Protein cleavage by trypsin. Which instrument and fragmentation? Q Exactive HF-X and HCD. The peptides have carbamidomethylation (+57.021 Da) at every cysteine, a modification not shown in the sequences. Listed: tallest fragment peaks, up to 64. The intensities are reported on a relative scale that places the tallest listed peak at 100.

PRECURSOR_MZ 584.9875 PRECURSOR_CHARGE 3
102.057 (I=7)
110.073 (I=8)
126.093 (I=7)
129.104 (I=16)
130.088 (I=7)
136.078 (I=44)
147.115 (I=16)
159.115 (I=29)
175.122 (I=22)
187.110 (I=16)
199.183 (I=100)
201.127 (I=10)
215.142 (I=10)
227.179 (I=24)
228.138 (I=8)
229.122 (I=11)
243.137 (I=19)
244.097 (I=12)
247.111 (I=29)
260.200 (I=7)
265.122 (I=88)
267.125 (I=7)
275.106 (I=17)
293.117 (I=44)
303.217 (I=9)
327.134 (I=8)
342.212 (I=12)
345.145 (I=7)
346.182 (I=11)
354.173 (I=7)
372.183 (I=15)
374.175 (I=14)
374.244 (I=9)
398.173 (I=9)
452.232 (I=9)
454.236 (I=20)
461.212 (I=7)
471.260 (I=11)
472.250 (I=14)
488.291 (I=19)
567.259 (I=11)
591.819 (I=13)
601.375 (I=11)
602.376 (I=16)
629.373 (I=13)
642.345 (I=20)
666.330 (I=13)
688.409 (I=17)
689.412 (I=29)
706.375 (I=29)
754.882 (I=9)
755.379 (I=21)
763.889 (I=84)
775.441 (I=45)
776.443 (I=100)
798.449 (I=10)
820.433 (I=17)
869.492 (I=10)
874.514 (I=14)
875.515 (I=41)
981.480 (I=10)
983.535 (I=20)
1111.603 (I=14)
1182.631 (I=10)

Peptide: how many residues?
Peptide length = 16 residues.

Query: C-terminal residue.
Arginine (R)

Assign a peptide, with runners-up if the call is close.
IIDGATAQNAMNHIKR (confidence 99%)

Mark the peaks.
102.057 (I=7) [none]
110.073 (I=8) [Imm-H]
126.093 (I=7) [none]
129.104 (I=16) [none]
130.088 (I=7) [none]
136.078 (I=44) [none]
147.115 (I=16) [none]
159.115 (I=29) [none]
175.122 (I=22) [y1]
187.110 (I=16) [none]
199.183 (I=100) [a2]
201.127 (I=10) [none]
215.142 (I=10) [none]
227.179 (I=24) [b2]
228.138 (I=8) [none]
229.122 (I=11) [none]
243.137 (I=19) [none]
244.097 (I=12) [int DGA]
247.111 (I=29) [none]
260.200 (I=7) [none]
265.122 (I=88) [none]
267.125 (I=7) [none]
275.106 (I=17) [none]
293.117 (I=44) [none]
303.217 (I=9) [y2]
327.134 (I=8) [none]
342.212 (I=12) [none]
345.145 (I=7) [int DGAT]
346.182 (I=11) [none]
354.173 (I=7) [none]
372.183 (I=15) [none]
374.175 (I=14) [none]
374.244 (I=9) [none]
398.173 (I=9) [none]
452.232 (I=9) [none]
454.236 (I=20) [none]
461.212 (I=7) [none]
471.260 (I=11) [none]
472.250 (I=14) [none]
488.291 (I=19) [none]
567.259 (I=11) [none]
591.819 (I=13) [y10++]
601.375 (I=11) [none]
602.376 (I=16) [none]
629.373 (I=13) [none]
642.345 (I=20) [none]
666.330 (I=13) [none]
688.409 (I=17) [none]
689.412 (I=29) [none]
706.375 (I=29) [y13++]
754.882 (I=9) [y14-H2O++]
755.379 (I=21) [y14-NH3++]
763.889 (I=84) [y14++]
775.441 (I=45) [none]
776.443 (I=100) [none]
798.449 (I=10) [y6]
820.433 (I=17) [y15++]
869.492 (I=10) [y7]
874.514 (I=14) [none]
875.515 (I=41) [none]
981.480 (I=10) [none]
983.535 (I=20) [y8]
1111.603 (I=14) [y9]
1182.631 (I=10) [y10]
Likely co-fragmented peptide: EYVSSINNIK (2+, m/z 583.82): 147.115 (y1) | 260.200 (y2) | 293.117 (b2) | 374.244 (y3) | 488.291 (y4) | 601.375 (y5) | 688.409 (y6) | 775.441 (y7) | 874.514 (y8)